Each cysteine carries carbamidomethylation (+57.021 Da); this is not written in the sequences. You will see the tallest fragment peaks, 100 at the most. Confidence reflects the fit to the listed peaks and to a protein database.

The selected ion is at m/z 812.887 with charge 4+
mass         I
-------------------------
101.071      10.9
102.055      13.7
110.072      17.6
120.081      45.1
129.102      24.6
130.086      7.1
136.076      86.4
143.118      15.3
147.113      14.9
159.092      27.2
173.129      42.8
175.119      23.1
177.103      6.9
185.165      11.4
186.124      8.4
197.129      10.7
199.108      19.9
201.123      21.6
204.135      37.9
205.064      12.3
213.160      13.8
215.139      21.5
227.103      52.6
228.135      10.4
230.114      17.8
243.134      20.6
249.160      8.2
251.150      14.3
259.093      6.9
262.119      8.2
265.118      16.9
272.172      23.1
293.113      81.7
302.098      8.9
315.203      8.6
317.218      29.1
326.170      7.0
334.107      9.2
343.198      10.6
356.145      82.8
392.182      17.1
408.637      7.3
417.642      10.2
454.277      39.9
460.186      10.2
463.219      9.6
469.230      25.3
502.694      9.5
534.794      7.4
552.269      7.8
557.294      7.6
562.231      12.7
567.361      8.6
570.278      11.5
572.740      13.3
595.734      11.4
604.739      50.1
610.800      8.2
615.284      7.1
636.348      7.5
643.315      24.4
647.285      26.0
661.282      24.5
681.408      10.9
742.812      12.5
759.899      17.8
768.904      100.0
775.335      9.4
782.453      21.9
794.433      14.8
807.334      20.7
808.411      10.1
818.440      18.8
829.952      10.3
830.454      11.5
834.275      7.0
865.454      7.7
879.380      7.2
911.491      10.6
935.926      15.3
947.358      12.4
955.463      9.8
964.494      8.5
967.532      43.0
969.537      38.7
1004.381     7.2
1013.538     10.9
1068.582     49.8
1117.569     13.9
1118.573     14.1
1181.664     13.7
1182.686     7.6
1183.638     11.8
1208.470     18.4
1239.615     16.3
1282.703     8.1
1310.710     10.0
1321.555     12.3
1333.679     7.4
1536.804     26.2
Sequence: M(ox)GEDM(ox)HTIGFGIYEVPEELTGQTNIHLGK
Match probability: 0.99
Elemental formula: C141H218N36O48S2
Calculated monoisotopic mass: 3247.5166 Da
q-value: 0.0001
Precursor neutral mass: 3247.519 Da
Marked peaks: 768.904 [y14++], 136.076 [immonium Y], 356.145 [int. PEE], 293.113 [int. YE], 227.103 [int. PE], 604.739 [b11++], 1068.582 [y10], 120.081 [immonium F], 967.532 [y9], 454.277 [y4], 204.135 [y2], 317.218 [y3], 1536.804 [y14], 469.230 [int. PEEL], 129.102 [y1-H2O], 661.282 [b12++], 782.453 [y7], 215.139 [int. TI], 807.334 [b14++], 243.134 [int. EL], 199.108 [int. PE-CO], 818.440 [y15++], 1208.470 [b11], 230.114 [int. QT], 759.899 [y14-H2O++], 110.072 [immonium H], 392.182 [int. YEV], 265.118 [int. YE-CO], 147.113 [y1], 251.150 [int. IH], 1181.664 [y11], 102.055 [immonium E], 742.812 [b13++], 947.358 [b8], 1321.555 [b12], 205.064 [b2], 570.278 [int. PEELT], 595.734 [b11-H2O++], 681.408 [y6], 101.071 [immonium Q], 197.129 [int. VP], 228.135 [int. NI], 417.642 [b7++], 1310.710 [y12], 463.219 [int. GIYE], 502.694 [b9++], 334.107 [b3], 302.098 [int. GED], 567.361 [y5], 964.494 [y17++], 186.124 [y2-H2O], 262.119 [int. GFG], 534.794 [y10++], 408.637 [b7-H2O++], 1004.381 [b9], 130.086 [y1-NH3], 834.275 [b7], 326.170 [int. EVP], 259.093 [int. EE]

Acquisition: The material is from Mus musculus. Protein cleavage by trypsin. Acquisition details: instrument Q Exactive HF, fragmentation HCD.